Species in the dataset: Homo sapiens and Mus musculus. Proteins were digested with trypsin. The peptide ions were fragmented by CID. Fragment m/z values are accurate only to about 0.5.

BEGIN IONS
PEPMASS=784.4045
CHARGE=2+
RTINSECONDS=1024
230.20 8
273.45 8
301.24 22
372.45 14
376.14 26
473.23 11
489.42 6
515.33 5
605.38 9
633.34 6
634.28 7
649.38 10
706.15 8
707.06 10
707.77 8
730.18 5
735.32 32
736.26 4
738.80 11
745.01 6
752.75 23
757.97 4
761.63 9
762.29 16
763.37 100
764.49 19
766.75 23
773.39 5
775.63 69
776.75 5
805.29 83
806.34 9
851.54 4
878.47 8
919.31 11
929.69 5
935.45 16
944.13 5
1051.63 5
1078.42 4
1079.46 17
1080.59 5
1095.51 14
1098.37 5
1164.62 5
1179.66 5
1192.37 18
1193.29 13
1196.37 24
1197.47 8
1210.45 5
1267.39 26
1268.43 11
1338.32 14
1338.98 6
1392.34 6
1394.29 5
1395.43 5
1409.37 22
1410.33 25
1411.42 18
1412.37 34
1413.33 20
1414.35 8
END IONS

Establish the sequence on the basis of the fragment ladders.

Precursor m/z = 784.4045, charge = 2+, neutral mass = 1566.794 Da.

y ladder (C-terminus first), start = water + proton (19.018):
y1 376.14: +357.12 = K(+229.16)
y2 489.42: +113.28 = L/I
y3 649.38: +159.96 = C(+57.02)
y4 763.37: +113.99 = N
y5 878.47: +115.10 = D
y6 935.45: +56.98 = G
y7 1095.51: +160.06 = C(+57.02)
y8 1196.37: +100.86 = T
y9 1267.39: +71.02 = A
Beyond the last y ion, up to the whole peptide (MH+): 300.41 = A with the terminal +229.16

b ions read from the N-terminal end; the starting point is a proton (1.007):
b1 301.24: +300.23 = A with the terminal +229.16
b3 473.23: +171.99 = maybe A + T, or D + G; order not shown
b4 633.34: +160.11 = C(+57.02)
b6 805.29: +171.95 = maybe A + T, or D + G; order not shown
b7 919.31: +114.02 = N
b8 1079.46: +160.15 = C(+57.02)
b9 1192.37: +112.91 = L/I
The whole peptide (MH+ - H2O) lies 357.42 above the last b ion, matching K(+229.16)

matched_peptide = [TMT6plex]-AATC[Carbamidomethyl]GDNC[Carbamidomethyl]IK[TMT6plex]; calculated_mass = 1566.790 Da. Note that the steps do not separate L from I.

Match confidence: near certain, 99%
Annotation:
ion	m/z
y1	376.14
y2	489.42
y3	649.38
y4	763.37
y5	878.47
y6	935.45
y7	1095.51
y8	1196.37
y9	1267.39
y9++	634.28
b1	301.24
b3	473.23
b4	633.34
b6	805.29
b7	919.31
b8	1079.46
b9	1192.37
y7-NH3	1078.42
a4	605.38
a9	1164.62
prec-H2O++	775.63
y4 iso1	764.49
b6 iso1	806.34
b8 iso1	1080.59
b9 iso1	1193.29
y8 iso1	1197.47
y9 iso1	1268.43